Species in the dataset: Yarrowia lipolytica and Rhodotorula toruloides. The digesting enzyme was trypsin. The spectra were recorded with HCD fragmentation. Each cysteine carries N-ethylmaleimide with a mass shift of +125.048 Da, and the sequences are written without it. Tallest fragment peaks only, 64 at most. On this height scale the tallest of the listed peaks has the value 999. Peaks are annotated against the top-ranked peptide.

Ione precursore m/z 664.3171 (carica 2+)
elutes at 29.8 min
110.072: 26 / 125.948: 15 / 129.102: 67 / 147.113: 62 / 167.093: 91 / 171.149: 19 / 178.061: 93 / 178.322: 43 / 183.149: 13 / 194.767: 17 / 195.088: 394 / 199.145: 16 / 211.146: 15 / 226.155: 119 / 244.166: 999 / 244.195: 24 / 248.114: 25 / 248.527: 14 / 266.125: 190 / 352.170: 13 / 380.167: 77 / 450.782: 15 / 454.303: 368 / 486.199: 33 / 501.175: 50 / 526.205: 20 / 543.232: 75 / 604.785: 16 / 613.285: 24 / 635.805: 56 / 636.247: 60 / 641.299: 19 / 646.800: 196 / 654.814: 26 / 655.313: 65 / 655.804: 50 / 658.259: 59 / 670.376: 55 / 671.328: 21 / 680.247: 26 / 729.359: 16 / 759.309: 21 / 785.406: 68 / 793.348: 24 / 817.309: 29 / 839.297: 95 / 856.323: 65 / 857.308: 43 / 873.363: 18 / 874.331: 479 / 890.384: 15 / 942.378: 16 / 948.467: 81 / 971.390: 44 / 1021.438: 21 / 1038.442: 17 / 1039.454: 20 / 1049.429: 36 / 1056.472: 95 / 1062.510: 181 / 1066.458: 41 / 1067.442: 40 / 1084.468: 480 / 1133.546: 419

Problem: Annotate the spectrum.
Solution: y1+ +K (147.113); y2+ +P (244.166); y4+ +PI (454.303); y6+ +TD (670.376); y7+ +D (785.406); y8+ +Y (948.467); y9+ +N (1062.510); y10+ +A (1133.546); y11++ +H (635.805); b2+ +GH (195.088); b3+ +A (266.125); b4+ +N (380.167); b5+ +Y (543.232); b6+ +D (658.259); b7+ +T (759.309); b8+ +D (874.331); b9+ +P (971.390); b9++ (486.199); b10+ +I (1084.468); y1-H2O+ (129.102); y2-H2O+ (226.155); b3-H2O+ (248.114); b5-NH3+ (526.205); b8-H2O+ (856.323); b8-NH3+ (857.308); b10-H2O+ (1066.458); b10-NH3+ (1067.442); a2+ (167.093); a4+ (352.170); a10+ (1056.472); p-H2O++ (655.313); p-NH3++ (655.804); int PI-CO (183.149); int PI (211.146); imm. H (110.072)

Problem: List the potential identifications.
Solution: GHANYDTDPIPK - 99%

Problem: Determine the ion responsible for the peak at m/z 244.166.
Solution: m/z 244.166 is identified as y2+, representing the last 2 residues (PK), charge 1+.

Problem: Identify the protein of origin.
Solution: Glutamate decarboxylase (AAT19DRAFT_9435, A0A2T0A260, Rhodotorula toruloides), residues 49 to 60 (not unique: other genes encoding it, 2).